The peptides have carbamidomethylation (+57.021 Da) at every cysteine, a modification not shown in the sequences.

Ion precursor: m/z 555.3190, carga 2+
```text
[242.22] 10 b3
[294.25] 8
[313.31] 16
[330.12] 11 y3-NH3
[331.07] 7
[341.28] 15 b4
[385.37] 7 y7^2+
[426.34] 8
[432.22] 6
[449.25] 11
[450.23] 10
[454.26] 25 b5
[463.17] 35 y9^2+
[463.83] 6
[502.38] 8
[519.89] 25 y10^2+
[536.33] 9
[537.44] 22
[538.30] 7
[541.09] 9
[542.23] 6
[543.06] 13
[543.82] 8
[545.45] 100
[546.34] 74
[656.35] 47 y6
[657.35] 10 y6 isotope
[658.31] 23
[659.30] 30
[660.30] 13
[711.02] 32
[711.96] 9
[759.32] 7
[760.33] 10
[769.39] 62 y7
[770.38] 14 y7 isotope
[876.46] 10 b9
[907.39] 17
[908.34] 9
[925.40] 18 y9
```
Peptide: ALGVLN(+0.98)GHLSK
Est. probability: 80%

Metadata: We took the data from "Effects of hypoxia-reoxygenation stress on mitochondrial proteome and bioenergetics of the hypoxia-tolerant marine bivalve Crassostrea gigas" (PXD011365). Derived from Magallana gigas. Peptides were produced with trypsin as the protease. Tandem mass spectra were obtained by CID. MS2 resolution: low (0.5 m/z tolerance).